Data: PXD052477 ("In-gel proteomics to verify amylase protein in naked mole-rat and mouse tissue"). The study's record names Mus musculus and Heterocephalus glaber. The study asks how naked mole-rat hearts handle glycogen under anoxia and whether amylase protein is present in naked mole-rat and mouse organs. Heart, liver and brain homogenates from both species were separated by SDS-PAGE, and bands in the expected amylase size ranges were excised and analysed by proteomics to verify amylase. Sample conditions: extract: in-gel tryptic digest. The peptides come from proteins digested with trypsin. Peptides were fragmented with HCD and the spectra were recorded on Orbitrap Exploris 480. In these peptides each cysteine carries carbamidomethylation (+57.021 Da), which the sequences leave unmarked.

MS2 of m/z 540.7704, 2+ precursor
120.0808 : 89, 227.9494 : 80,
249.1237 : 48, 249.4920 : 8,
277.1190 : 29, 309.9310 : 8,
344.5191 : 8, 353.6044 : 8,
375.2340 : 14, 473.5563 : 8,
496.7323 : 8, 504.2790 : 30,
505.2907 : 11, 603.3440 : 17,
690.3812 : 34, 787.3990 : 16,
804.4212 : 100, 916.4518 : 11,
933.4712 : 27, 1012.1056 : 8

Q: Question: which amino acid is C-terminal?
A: The residue is arginine (R).

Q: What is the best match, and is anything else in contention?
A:
#1 FENSVESLR (0.99)

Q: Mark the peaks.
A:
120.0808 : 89 [Imm-F], 227.9494 : 80 [?],
249.1237 : 48 [a2], 249.4920 : 8 [?],
277.1190 : 29 [b2], 309.9310 : 8 [?],
344.5191 : 8 [?], 353.6044 : 8 [?],
375.2340 : 14 [y3], 473.5563 : 8 [?],
496.7323 : 8 [?], 504.2790 : 30 [y4],
505.2907 : 11 [?], 603.3440 : 17 [y5],
690.3812 : 34 [y6], 787.3990 : 16 [y7-NH3],
804.4212 : 100 [y7], 916.4518 : 11 [y8-NH3],
933.4712 : 27 [y8], 1012.1056 : 8 [?]